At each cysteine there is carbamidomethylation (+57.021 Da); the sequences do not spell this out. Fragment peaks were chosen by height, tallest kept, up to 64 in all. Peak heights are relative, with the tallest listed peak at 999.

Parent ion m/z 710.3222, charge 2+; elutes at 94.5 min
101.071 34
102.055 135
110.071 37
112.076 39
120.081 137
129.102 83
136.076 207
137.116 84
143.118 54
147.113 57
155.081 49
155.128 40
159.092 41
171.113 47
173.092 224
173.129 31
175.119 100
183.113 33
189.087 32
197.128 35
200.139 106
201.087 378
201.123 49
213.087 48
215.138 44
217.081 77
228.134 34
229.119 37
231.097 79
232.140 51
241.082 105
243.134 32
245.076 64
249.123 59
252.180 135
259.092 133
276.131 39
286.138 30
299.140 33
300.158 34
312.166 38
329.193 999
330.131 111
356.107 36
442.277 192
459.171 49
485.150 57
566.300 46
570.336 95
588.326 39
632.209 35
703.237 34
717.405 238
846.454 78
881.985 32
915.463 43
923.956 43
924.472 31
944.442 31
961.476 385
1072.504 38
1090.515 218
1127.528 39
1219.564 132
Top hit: AEEEN(deam)EFQIPGR [99%]
Modifications: deamidation on N5
Elemental formula: C60H90N16O24
Theoretical neutral mass: 1418.6314 Da
Bonds covered: 10 of 11
Protein match: Spartin (SPART, Q8N0X7)
Location: 342-353
Organism: Homo sapiens
Assignments:
101.071 34 imm. Q
102.055 135 imm. E
110.071 37 unknown
112.076 39 unknown
120.081 137 imm. F
129.102 83 unknown
136.076 207 unknown
137.116 84 unknown
143.118 54 unknown
147.113 57 unknown
155.081 49 internal-PG
155.128 40 unknown
159.092 41 unknown
171.113 47 unknown
173.092 224 a2
173.129 31 unknown
175.119 100 y1
183.113 33 unknown
189.087 32 unknown
197.128 35 unknown
200.139 106 unknown
201.087 378 b2
201.123 49 unknown
213.087 48 unknown
215.138 44 unknown
217.081 77 internal-EN(deam)-CO
228.134 34 unknown
229.119 37 unknown
231.097 79 internal-EE-CO
232.140 51 y2
241.082 105 internal-EE-H2O
243.134 32 unknown
245.076 64 internal-EN(deam)
249.123 59 unknown
252.180 135 unknown
259.092 133 internal-EE
276.131 39 unknown
286.138 30 unknown
299.140 33 unknown
300.158 34 unknown
312.166 38 y3-NH3
329.193 999 y3
330.131 111 b3
356.107 36 unknown
442.277 192 y4
459.171 49 b4
485.150 57 unknown
566.300 46 unknown
570.336 95 y5
588.326 39 unknown
632.209 35 unknown
703.237 34 b6
717.405 238 y6
846.454 78 y7
881.985 32 unknown
915.463 43 unknown
923.956 43 unknown
924.472 31 unknown
944.442 31 y8-NH3
961.476 385 y8
1072.504 38 y9-H2O
1090.515 218 y9
1127.528 39 unknown
1219.564 132 y10

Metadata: The biological source of the sample is Homo sapiens. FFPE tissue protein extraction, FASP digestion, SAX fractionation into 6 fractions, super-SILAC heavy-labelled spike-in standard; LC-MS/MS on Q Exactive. Recorded for this sample: material: prostate tissue, FFPE radical prostatectomy; extract: whole cell protein extract, FASP digest; method: super-SILAC spike-in, SAX fractionation, Q Exactive. The digesting enzyme was trypsin. Method used for fragmentation: HCD.